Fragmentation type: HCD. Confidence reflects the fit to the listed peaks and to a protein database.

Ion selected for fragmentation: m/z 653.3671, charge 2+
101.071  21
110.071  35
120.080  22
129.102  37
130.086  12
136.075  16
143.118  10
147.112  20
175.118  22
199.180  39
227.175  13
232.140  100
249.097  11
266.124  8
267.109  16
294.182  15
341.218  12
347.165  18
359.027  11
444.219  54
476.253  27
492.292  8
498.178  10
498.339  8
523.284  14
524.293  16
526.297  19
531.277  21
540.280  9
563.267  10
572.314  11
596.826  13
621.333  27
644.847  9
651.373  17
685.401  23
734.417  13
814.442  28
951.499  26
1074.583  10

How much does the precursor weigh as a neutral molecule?
Computed: 1304.720 Da. Method: (m/z − 1.00728) × 2.

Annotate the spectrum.
175.118 (y1), 232.140 (y2), 347.165 (y3), 444.219 (y4), 572.314 (y5), 685.401 (y6), 814.442 (y7), 951.499 (y8), 476.253 (y8²⁺), 540.280 (y9²⁺), 596.826 (y10²⁺), 227.175 (b2), 492.292 (b4), 621.333 (b5), 734.417 (b6), 1074.583 (b9), 531.277 (y9-H2O²⁺), 199.180 (a2), 644.847 (parent-NH3²⁺), 249.097 (internal HE-H2O), 266.124 (internal QH), 267.109 (internal HE), 101.071 (immonium Q), 110.071 (immonium H)

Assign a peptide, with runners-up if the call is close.
1. ILQHELKPN[Deamidated]GR (prob. 99%)

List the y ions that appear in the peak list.
y1, y2, y3, y4, y5, y6, y7, y8, y9 and y10.